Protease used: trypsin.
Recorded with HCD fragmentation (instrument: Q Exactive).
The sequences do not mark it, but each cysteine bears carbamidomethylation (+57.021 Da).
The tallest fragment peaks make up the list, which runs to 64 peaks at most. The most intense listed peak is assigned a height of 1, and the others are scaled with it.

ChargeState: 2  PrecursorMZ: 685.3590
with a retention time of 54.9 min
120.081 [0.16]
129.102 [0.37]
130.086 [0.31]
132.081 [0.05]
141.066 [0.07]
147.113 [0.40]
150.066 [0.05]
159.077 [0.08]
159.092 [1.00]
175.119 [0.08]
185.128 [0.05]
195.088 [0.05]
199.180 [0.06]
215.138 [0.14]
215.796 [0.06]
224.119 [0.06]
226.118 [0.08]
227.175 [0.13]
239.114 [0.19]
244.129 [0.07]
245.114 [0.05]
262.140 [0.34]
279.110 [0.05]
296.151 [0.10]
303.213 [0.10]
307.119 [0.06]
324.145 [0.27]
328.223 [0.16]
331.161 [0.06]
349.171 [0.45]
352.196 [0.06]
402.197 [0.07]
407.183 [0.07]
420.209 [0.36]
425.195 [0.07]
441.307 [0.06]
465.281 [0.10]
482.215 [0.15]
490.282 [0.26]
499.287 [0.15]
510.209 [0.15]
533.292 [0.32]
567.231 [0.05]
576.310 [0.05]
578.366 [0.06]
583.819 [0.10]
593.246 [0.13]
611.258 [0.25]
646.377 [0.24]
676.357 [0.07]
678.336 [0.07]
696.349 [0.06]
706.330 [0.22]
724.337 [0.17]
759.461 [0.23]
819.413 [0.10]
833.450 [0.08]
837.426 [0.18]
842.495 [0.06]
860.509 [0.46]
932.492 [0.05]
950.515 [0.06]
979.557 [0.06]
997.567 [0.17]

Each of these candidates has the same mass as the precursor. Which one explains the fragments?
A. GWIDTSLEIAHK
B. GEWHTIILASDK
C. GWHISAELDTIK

Select B (GEWHTIILASDK).

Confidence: 0.99
Interpreted peaks:
159.092,imm(W)
860.509,y8
349.171,y3
147.113,y1
129.102,y1-18
420.209,y4
262.140,y2
533.292,y5
130.086,y1-17
324.145,internal WH
490.282,y9-18^2
611.258,b5
646.377,y6
759.461,y7
706.330,b6-18
239.114,internal HT
837.426,b7
997.567,y9
724.337,b6
328.223,internal TII
510.209,b4
499.287,y9^2
482.215,a4
215.138,internal TI
593.246,b5-18
227.175,internal II
296.151,internal WH-28
465.281,internal HTII
819.413,b7-18
583.819,y10-17^2
159.077,a2
425.195,internal WHT
407.183,internal WHT-18
402.197,y4-18
676.357,precursor-18^2
244.129,y2-18
842.495,y8-18
979.557,y9-18
950.515,b8
696.349,a6
352.196,internal HTI
199.180,internal II-28
441.307,internal TIIL
331.161,y3-18
185.128,internal LA
245.114,y2-17
932.492,b8-18